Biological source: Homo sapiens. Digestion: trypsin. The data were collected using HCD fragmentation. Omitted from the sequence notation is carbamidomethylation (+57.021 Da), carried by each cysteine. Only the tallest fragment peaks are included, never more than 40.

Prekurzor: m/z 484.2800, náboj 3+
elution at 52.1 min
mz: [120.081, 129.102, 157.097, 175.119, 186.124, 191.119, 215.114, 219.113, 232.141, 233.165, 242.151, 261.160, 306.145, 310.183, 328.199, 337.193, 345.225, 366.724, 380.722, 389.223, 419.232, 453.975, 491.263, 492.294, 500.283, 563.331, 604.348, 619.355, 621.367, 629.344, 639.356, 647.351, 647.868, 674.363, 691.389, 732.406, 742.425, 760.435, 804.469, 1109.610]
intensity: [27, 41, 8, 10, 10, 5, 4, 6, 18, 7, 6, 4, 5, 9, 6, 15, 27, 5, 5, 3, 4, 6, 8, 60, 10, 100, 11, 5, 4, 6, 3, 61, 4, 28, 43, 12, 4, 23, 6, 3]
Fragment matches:
- 563.331: y5
- 647.351: b7
- 492.294: y4
- 691.389: y6
- 129.102: a2
- 674.363: y6-NH3
- 120.081: immonium F
- 345.225: y3
- 760.435: b8
- 232.141: y2
- 175.119: y1
- 186.124: a3
- 500.283: b6
- 157.097: b2
- 233.165: int(FL-CO)
- 219.113: int(AF)
- 242.151: int(LQ)
- 629.344: b7-H2O
- 804.469: y7
- 328.199: y3-NH3
- 191.119: int(AF-CO)
- 306.145: int(SAF)
- 619.355: y11^2
- 380.722: b8^2
- 647.868: y12^2
- 419.232: int(SAFL)
- 215.114: y2-NH3
- 261.160: int(FL)
- 742.425: b8-H2O
- 639.356: y12-NH3^2
- 1109.610: y10
Candidate: GVGKSAFLQAFLGR (confidence 0.99)
Molecular formula: C67H107N19O17
Calculated mass: 1449.8092 Da
Mass error: +6.2 ppm
Protein: Mitochondrial Rho GTPase 2 (RHOT2, Q8IXI1)
Protein positions: 426-439
Species: Homo sapiens
Precursor neutral mass: 1449.818 Da
Order not shown by the fragments: G1-V2, S5-A6